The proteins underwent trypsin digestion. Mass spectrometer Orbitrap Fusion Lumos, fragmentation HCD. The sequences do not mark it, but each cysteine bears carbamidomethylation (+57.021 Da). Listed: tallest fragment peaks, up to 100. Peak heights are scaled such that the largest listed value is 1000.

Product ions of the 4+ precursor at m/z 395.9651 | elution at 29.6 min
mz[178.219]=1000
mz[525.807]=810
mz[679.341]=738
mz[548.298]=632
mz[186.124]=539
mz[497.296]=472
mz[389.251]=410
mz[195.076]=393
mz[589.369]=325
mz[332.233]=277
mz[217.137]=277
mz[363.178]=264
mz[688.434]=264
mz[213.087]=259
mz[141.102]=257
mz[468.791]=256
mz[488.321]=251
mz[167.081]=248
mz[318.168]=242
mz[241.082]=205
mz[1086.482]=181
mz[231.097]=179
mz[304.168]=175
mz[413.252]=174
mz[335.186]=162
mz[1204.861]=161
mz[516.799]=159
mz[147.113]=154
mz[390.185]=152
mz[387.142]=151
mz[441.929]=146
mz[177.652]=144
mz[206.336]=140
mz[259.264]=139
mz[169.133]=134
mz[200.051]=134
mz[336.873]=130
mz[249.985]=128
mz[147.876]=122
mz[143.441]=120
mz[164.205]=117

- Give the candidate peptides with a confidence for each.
  EESGKPGAHVTVK[GG]K
ID confidence: fairly confident

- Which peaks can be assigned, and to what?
  y1 147.11; y2 389.25; y3 488.32; y4 589.37; y5 688.43; y6^2 413.25; y9^2 525.81; y9-H2O^2 516.80; b2-H2O 241.08; a2 231.10; int PGAH 363.18

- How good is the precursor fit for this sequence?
  Calculated m/z 395.9652 implies an error of -0.3 ppm.

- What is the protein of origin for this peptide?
  Heterogeneous nuclear ribonucleoproteins A2/B1 (HNRNPA2B1, P22626), residues 100 to 113.